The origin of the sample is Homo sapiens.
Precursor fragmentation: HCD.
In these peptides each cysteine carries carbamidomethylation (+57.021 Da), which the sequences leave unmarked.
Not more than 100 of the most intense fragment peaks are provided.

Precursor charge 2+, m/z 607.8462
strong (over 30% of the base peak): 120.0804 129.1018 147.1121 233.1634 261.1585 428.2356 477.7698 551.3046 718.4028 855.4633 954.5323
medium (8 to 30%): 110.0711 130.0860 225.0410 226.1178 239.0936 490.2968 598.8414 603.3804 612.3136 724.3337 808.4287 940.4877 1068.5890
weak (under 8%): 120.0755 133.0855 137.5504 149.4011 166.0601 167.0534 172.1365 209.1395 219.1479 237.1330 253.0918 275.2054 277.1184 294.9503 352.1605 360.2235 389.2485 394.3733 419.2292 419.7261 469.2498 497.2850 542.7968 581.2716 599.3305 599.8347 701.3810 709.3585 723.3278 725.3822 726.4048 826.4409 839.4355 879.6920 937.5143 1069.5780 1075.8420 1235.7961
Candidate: IFVHDLTNKK
Posterior probability: 0.99
PTMs: none; Elemental formula: C56H91N15O15; Monoisotopic mass: 1213.6819 Da; Backbone bonds with an ion: 9 of 9; Source protein: Rab-like protein 3 (RABL3, Q5HYI8); Position in protein: 92-101; Taxon: Homo sapiens; Order not fixed by the main ion series: none
Identified fragments: 110.0711 [imm(H)], 120.0804 [imm(F)], 129.1018 [y1-H2O], 130.0860 [y1-NH3], 147.1121 [y1], 209.1395 [VH-CO internal], 233.1634 [a2], 237.1330 [VH internal], 253.0918 [HD internal], 261.1585 [b2], 275.2054 [y2], 352.1605 [VHD internal], 360.2235 [b3], 389.2485 [y3], 419.2292 [y7-H2O++], 419.7261 [y7-NH3++], 428.2356 [y7++], 477.7698 [y8++], 490.2968 [y4], 497.2850 [b4], 551.3046 [y9++], 598.8414 [parent-H2O++], 599.3305 [parent-NH3++], 599.8347 [parent-NH3++ M+1], 603.3804 [y5], 612.3136 [b5], 701.3810 [y6-NH3], 718.4028 [y6], 808.4287 [b7-H2O], 826.4409 [b7], 855.4633 [y7], 937.5143 [y8-NH3], 940.4877 [b8], 954.5323 [y8]